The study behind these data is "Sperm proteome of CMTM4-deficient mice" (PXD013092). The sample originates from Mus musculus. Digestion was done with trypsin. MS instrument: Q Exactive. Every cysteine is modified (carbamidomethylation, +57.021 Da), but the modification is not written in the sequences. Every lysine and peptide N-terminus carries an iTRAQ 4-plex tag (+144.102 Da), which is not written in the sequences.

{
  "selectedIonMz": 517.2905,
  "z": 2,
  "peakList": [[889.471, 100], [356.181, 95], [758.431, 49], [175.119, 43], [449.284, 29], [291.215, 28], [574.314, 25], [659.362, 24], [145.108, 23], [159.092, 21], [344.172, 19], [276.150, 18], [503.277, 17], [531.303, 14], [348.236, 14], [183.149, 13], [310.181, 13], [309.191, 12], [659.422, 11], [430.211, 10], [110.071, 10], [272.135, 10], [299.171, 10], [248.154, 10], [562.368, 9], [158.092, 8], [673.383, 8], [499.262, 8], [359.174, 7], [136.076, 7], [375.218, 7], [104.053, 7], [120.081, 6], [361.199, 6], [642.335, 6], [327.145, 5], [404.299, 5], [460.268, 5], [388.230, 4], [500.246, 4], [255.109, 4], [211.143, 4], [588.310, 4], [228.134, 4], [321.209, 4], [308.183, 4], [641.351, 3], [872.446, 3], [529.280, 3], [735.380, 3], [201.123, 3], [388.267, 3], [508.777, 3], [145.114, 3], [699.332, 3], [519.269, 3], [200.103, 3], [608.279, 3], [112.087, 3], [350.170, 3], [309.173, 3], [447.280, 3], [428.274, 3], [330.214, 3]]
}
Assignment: MVQAVWR
Assignment confidence: 0.99
PTMs: only the fixed ones
Elemental formula: C44[13C]3H76N13[15N]O10S
Share of listed intensity explained: 41%
Cleavages seen: 6 of 6
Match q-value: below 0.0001
From protein: IQ domain-containing protein N (Iqcn, A0A1D5RMD1)
Taxon: Mus musculus
Stretches of unproven order: none
Fragment annotation: imm(M) 104.05 | imm(R-NH3) 112.09 | cleaved tag 145.11 | y1-NH3 158.09 | imm(W) 159.09 | y1 175.12 | a1 248.15 | b1 276.15 | int. VQA 299.17 | y2-NH3 344.17 | y2 361.20 | b2 375.22 | y3 460.27 | b3 503.28 | precursor-NH3++ 508.78 | y4 531.30 | b4 574.31 | y5-NH3 642.34 | y5 659.36 | b5 673.38 | y6 758.43